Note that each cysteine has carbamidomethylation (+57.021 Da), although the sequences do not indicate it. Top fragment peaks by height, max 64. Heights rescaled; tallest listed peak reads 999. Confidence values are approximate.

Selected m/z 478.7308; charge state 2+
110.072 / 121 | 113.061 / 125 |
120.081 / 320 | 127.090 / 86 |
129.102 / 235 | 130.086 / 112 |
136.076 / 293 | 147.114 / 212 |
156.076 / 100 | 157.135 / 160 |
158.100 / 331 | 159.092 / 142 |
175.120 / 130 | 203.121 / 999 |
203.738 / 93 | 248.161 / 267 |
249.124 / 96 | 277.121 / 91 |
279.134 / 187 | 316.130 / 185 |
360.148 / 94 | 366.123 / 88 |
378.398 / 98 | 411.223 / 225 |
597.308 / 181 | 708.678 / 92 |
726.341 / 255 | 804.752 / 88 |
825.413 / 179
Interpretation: MVEWYTK (prob. 99%)
Formula: C45H65N9O12S; Mass error: -0.3 ppm; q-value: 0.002; Source protein: Cytosolic 5'-nucleotidase 3A (NT5C3A, Q9H0P0); Peptide ends: one end was not made by the enzyme; Order taken from the database: none
Peak identities:
110.072 / 121 "?" | 113.061 / 125 "?" |
120.081 / 320 "?" | 127.090 / 86 "?" |
129.102 / 235 "y1-H2O" | 130.086 / 112 "y1-NH3" |
136.076 / 293 "Imm-Y" | 147.114 / 212 "y1" |
156.076 / 100 "?" | 157.135 / 160 "?" |
158.100 / 331 "?" | 159.092 / 142 "Imm-W" |
175.120 / 130 "?" | 203.121 / 999 "a2" |
203.738 / 93 "?" | 248.161 / 267 "y2" |
249.124 / 96 "?" | 277.121 / 91 "?" |
279.134 / 187 "?" | 316.130 / 185 "int EW" |
360.148 / 94 "?" | 366.123 / 88 "?" |
378.398 / 98 "?" | 411.223 / 225 "y3" |
597.308 / 181 "y4" | 708.678 / 92 "?" |
726.341 / 255 "y5" | 804.752 / 88 "?" |
825.413 / 179 "y6"

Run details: The sample material stems from Homo sapiens. Sample conditions: material: laser-microdissected kidney biopsy tissue (FFPE); clinical group: idiopathic nephrotic syndrome. Digestion: trypsin. Instrument: Orbitrap Exploris 480, HCD.